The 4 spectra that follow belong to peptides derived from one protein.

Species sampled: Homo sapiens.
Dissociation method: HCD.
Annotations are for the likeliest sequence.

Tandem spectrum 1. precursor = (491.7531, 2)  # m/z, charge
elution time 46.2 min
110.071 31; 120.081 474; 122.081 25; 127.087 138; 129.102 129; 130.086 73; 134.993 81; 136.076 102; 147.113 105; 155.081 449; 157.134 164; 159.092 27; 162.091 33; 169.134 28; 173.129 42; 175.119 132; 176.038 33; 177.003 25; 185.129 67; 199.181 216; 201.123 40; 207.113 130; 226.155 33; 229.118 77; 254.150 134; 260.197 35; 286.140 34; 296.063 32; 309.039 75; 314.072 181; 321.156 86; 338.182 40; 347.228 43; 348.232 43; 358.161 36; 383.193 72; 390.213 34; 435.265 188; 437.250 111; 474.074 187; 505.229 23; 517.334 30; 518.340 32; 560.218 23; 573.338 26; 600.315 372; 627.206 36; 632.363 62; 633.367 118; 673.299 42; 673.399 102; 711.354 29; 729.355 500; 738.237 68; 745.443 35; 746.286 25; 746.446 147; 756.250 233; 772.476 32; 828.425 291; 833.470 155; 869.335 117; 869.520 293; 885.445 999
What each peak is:
m/z 127.087: a2
m/z 136.076: Imm-Y
m/z 155.081: b2
m/z 175.119: y1
m/z 201.123: VQ[+0.9840]-CO internal
m/z 226.155: a3
m/z 229.118: VQ[+0.9840] internal
m/z 254.150: b3
m/z 286.140: GVQ[+0.9840] internal
m/z 321.156: y2-NH3
m/z 338.182: y2
m/z 383.193: b4
m/z 437.250: y3
m/z 600.315: y4
m/z 729.355: y5
m/z 828.425: y6
m/z 885.445: y7
Candidate sequences:
  PGVQ[+0.9840]YVYR (almost certain, 99%)

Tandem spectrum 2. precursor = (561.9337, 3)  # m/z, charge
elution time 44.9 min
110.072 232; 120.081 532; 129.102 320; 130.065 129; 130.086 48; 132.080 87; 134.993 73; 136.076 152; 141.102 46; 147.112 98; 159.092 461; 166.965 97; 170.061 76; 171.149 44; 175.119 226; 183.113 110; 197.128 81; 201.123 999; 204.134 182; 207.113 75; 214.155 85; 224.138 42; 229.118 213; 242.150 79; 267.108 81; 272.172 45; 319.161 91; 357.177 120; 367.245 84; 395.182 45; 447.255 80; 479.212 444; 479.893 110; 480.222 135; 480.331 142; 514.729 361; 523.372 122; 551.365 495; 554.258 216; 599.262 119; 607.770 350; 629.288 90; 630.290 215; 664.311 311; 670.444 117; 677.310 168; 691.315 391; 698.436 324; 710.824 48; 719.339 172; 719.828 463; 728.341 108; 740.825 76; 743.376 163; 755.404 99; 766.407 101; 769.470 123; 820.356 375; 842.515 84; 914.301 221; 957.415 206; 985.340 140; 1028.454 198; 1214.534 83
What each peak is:
m/z 110.072: Imm-H
m/z 136.076: Imm-Y
m/z 159.092: Imm-W
m/z 175.119: y1
m/z 201.123: a2
m/z 214.155: LQ-CO internal
m/z 229.118: b2
m/z 242.150: LQ internal
m/z 267.108: HE internal
m/z 357.177: b3
m/z 395.182: WAH internal
m/z 479.212: y7++
m/z 514.729: y8++
m/z 554.258: y4
m/z 599.262: y9-NH3++
m/z 607.770: y9++
m/z 664.311: y10++
m/z 691.315: y5
m/z 719.339: y11-H2O++
m/z 719.828: y11-NH3++
m/z 728.341: y11++
m/z 820.356: y6
m/z 957.415: y7
m/z 1028.454: y8
m/z 1214.534: y9
Candidate sequences:
  DLQLWAHEHSYER (almost certain, 99%)

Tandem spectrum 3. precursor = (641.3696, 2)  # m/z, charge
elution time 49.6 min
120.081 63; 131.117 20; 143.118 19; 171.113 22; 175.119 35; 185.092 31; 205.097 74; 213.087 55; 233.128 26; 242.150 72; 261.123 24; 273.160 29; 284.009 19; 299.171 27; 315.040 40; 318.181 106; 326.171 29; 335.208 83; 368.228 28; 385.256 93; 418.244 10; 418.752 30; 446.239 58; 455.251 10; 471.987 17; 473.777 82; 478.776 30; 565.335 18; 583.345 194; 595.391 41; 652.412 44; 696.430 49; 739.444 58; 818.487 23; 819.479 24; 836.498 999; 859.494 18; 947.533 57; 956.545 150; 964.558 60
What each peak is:
m/z 120.081: Imm-F
m/z 143.118: GL-CO internal
m/z 171.113: GL internal
m/z 175.119: y1
m/z 185.092: PS internal
m/z 205.097: b2
m/z 242.150: LQ internal
m/z 299.171: GLQ internal
m/z 318.181: b3
m/z 368.228: y3-NH3
m/z 385.256: y3
m/z 418.244: a4
m/z 418.752: y8++
m/z 446.239: b4
m/z 473.777: y9-H2O++
m/z 595.391: y5
m/z 652.412: y6
m/z 739.444: y7
m/z 818.487: y8-H2O
m/z 819.479: y8-NH3
m/z 836.498: y8
m/z 947.533: y9-NH3
m/z 964.558: y9
Candidate sequences:
  FGLQPSGPLPLR (almost certain, 99%)

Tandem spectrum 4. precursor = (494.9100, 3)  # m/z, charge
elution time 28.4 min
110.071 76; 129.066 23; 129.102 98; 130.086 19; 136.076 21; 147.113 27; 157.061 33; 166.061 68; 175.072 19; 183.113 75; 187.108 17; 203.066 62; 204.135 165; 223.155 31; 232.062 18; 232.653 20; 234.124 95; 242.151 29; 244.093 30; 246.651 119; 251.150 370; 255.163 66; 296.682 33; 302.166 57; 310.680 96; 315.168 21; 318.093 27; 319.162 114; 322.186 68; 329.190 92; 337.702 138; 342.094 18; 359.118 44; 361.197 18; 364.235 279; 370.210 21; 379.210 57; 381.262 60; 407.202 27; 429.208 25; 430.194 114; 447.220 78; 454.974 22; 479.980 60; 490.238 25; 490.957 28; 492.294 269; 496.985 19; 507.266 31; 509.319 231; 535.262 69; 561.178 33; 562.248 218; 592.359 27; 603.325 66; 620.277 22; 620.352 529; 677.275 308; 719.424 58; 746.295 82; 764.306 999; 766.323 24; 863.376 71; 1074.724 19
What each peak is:
m/z 110.071: Imm-H
m/z 129.102: y1-H2O
m/z 130.086: y1-NH3
m/z 147.113: y1
m/z 175.072: SD-CO internal
m/z 187.108: y2-NH3
m/z 203.066: SD internal
m/z 204.135: y2
m/z 223.155: a2
m/z 242.151: IQ internal
m/z 244.093: DQ internal
m/z 246.651: b4++
m/z 251.150: b2
m/z 302.166: b5-NH3++
m/z 310.680: b5++
m/z 315.168: QVS internal
m/z 318.093: SDD internal
m/z 319.162: y3
m/z 359.118: DDQ internal
m/z 364.235: b3
m/z 370.210: IQQ internal
m/z 379.210: HIQ internal
m/z 429.208: y4-H2O
m/z 430.194: y4-NH3
m/z 447.220: y4
m/z 492.294: b4
m/z 507.266: HIQQ internal
m/z 562.248: y5
m/z 592.359: a5
m/z 603.325: b5-NH3
m/z 620.352: b5
m/z 677.275: y6
m/z 719.424: b6
m/z 746.295: y7-H2O
m/z 764.306: y7
m/z 863.376: y8
Candidate sequences:
  IHIQQVSDDQDGK (almost certain, 99%)

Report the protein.
Acid phosphatase type 7 (ACP7, Q6ZNF0).

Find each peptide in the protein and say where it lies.
FGLQPSGPLPLR (62-73), PGVQYVYR (103-110), DLQLWAHEHSYER (327-339), IHIQQVSDDQDGK (408-420).

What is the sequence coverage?
46 of 438 amino acid residues (11%).